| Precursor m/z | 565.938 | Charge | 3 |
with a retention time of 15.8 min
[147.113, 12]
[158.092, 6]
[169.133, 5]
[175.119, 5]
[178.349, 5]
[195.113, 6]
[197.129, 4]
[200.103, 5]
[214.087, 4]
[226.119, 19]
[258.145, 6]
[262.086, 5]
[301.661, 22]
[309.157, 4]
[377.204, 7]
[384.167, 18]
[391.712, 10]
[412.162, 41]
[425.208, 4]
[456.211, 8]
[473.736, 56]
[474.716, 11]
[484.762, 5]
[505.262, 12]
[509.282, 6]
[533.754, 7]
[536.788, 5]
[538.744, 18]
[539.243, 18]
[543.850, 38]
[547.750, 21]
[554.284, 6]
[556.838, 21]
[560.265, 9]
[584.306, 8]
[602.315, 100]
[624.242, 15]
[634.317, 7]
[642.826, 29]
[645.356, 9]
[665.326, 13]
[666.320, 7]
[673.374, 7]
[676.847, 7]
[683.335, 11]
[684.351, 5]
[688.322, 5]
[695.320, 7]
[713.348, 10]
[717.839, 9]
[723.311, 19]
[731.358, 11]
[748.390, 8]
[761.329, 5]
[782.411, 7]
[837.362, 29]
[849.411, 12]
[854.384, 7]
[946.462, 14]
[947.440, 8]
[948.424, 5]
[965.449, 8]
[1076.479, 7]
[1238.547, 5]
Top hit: [-17.0265]-QYHPDVNKEPGATEK
Chance of being right: 0.99
Molecular formula: C74H110N20O26
Calculated monoisotopic mass: 1694.7900 Da
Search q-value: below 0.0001
Neutral mass: 1694.792 Da
Peak annotations: 147.11 is y1 | 226.12 is PGA internal | 258.15 is y2-H2O | 301.66 is y6^2+ | 377.20 is y3 | 384.17 is a3 | 412.16 is b3 | 456.21 is PGATE internal | 474.72 is b8-NH3^2+ | 505.26 is y5 | 536.79 is y10^2+ | 538.74 is b9-H2O^2+ | 539.24 is b9-H2O^2+ isotope | 547.75 is b9^2+ | 560.27 is precursor-NH3^3+ | 584.31 is y6-H2O | 602.32 is y6 | 624.24 is b5 | 634.32 is y12-NH3^2+ | 642.83 is y12^2+ | 683.34 is PDVNKE internal | 695.32 is a6 | 713.35 is y7-H2O | 723.31 is b6 | 731.36 is y7 | 837.36 is b7 | 947.44 is b8-H2O | 948.42 is b8-NH3 | 965.45 is b8 | 1076.48 is b9-H2O

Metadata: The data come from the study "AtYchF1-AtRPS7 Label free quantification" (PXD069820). The analysed material came from Arabidopsis thaliana. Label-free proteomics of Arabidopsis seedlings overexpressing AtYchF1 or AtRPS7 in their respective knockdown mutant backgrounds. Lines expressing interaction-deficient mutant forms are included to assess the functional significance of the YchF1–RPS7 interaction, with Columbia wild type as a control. Recorded for this sample: material: whole seedlings; time: 11 days old. The digesting enzyme was trypsin. For these measurements the instrument was Orbitrap Fusion Lumos and fragmentation was done by HCD.